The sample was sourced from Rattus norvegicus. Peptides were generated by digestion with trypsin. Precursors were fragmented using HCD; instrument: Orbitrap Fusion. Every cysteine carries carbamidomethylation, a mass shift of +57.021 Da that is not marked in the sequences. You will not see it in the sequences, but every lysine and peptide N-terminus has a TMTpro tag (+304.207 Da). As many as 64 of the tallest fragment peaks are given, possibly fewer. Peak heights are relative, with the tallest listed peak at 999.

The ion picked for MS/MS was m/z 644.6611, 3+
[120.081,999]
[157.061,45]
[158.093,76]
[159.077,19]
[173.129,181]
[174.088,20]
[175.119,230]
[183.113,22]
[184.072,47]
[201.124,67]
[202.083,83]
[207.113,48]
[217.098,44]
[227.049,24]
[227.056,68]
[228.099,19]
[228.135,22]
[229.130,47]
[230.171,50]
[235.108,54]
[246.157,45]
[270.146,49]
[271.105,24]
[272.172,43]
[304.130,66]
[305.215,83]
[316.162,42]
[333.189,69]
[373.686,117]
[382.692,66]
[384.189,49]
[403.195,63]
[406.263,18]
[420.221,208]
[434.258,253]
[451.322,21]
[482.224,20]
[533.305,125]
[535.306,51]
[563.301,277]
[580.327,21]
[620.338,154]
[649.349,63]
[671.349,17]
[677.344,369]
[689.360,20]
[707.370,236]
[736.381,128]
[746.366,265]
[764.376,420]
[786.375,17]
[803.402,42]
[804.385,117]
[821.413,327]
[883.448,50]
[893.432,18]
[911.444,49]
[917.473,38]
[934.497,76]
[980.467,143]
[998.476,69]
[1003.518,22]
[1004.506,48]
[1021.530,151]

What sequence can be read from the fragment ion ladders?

A precursor at m/z 644.6611 with charge 3+ means a neutral mass of 1930.961 Da.

y-ion series, C-terminus onward, starting at 19.018 (water plus a proton):
y1 175.119: +156.101 = R
y2 246.157: +71.038 = A
y3 333.189: +87.032 = S
y4 420.221: +87.032 = S
y5 533.305: +113.084 = L/I
y6 620.338: +87.033 = S
y7 707.370: +87.032 = S
y8 821.413: +114.043 = N
y9 934.497: +113.084 = L/I
y10 1021.530: +87.033 = S
What is left from the last y ion to MH+: 910.44 = residues left unassigned

Reading the b ions from the N-terminus, with a proton (1.007) as the start:
b1 434.258: +433.251 = E with the terminal +304.21
b2 563.301: +129.043 = E
b3 677.344: +114.043 = N
b4 764.376: +87.032 = S
b5 911.444: +147.068 = F
b6 998.476: +87.032 = S

matched_peptide = EENSFSLNSSISSAR; calculated_mass = 1930.956 Da. Caveat: nothing in these steps tells L from I.

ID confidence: confident, 99%
Annotation: imm. F (120.081) | y1-NH3 (158.093) | int SA (159.077) | int SL-CO (173.129) | int NS-CO (174.088) | y1 (175.119) | int SL-H2O (183.113) | int NS-H2O (184.072) | int SL (201.124) | int NS (202.083) | int SF-CO (207.113) | int SF-H2O (217.098) | int LN (228.135) | y2-NH3 (229.130) | int SF (235.108) | y2 (246.157) | tag ion (305.215) | y3-NH3 (316.162) | y3 (333.189) | y4-NH3 (403.195) | a1 (406.263) | y4 (420.221) | b1 (434.258) | y5 (533.305) | a2 (535.306) | b2 (563.301) | y6 (620.338) | a3 (649.349) | b3 (677.344) | y7-H2O (689.360) | y7 (707.370) | a4 (736.381) | b4-H2O (746.366) | b4 (764.376) | y8-H2O (803.402) | y8-NH3 (804.385) | y8 (821.413) | a5 (883.448) | b5-H2O (893.432) | b5 (911.444) | y9-NH3 (917.473) | y9 (934.497) | b6-H2O (980.467) | b6 (998.476) | y10-H2O (1003.518) | y10-NH3 (1004.506) | y10 (1021.530)